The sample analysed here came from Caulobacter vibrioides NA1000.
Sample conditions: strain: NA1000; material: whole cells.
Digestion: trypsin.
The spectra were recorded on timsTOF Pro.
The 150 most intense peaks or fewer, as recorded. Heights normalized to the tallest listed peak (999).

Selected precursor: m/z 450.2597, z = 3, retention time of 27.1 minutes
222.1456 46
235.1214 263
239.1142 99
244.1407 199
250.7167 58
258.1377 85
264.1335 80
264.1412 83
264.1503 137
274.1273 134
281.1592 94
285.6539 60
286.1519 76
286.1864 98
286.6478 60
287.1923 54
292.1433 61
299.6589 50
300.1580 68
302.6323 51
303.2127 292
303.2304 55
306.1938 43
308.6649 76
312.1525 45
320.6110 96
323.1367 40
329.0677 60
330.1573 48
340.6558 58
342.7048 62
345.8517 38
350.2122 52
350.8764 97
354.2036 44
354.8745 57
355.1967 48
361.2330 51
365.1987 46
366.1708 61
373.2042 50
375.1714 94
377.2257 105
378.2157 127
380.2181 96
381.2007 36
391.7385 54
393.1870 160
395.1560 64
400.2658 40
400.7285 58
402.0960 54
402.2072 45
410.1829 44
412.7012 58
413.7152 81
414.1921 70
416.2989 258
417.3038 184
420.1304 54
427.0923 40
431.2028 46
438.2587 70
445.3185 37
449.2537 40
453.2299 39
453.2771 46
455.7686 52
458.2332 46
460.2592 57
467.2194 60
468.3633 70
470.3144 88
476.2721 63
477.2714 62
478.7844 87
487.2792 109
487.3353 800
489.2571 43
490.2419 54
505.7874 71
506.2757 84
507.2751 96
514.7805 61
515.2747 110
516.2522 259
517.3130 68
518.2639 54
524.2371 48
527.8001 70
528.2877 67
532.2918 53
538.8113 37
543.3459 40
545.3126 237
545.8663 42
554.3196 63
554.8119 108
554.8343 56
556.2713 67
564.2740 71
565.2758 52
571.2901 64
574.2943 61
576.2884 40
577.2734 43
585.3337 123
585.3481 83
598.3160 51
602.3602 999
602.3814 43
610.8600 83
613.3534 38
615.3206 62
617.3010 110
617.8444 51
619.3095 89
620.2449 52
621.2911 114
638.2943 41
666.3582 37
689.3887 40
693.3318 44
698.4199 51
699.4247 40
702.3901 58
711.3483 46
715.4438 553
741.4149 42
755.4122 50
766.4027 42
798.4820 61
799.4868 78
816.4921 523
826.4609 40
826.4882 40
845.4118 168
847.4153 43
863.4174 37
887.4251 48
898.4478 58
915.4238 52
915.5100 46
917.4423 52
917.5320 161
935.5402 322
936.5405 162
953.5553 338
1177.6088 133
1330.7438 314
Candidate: QLGPHTLDALKR
Confidence: 99%
Mods: none; Chemical formula: C59H101N19O17; Monoisotopic mass: 1347.7623 Da; Species: Caulobacter vibrioides
Identified fragments: 303.2127: y2 +KR | 416.2989: y3 +L | 487.3353: y4 +A | 602.3602: y5 +D | 715.4438: y6 +L | 816.4921: y7 +T | 953.5553: y8 +H | 350.8764: y9 3+ +P | 554.3196: y10 2+ +G | 610.8600: y11 2+ +L | 286.1864: y2-NH3 | 470.3144: y4-NH3 | 585.3337: y5-NH3 | 698.4199: y6-NH3 | 798.4820: y7-H2O | 935.5402: y8-H2O | 545.3126: y10-H2O 2+ | 281.1592: b3-H2O | 378.2157: b4-H2O | 515.2747: b5-H2O | 516.2522: b5-NH3 | 258.1377: b5-H2O 2+ | 617.3010: b6-NH3 | 308.6649: b6-H2O 2+ | 845.4118: b8-NH3 | 458.2332: b9-H2O 2+ | 514.7805: b10-H2O 2+ | 235.1214: int PH | 239.1142: int HT | 300.1580: int LDA | 393.1870: int GPHT | 449.2537: int PHTL | 564.2740: int PHTLD | 565.2758: int PHTLD isotope | 699.4247: y6-NH3 isotope | 936.5405: y8-H2O isotope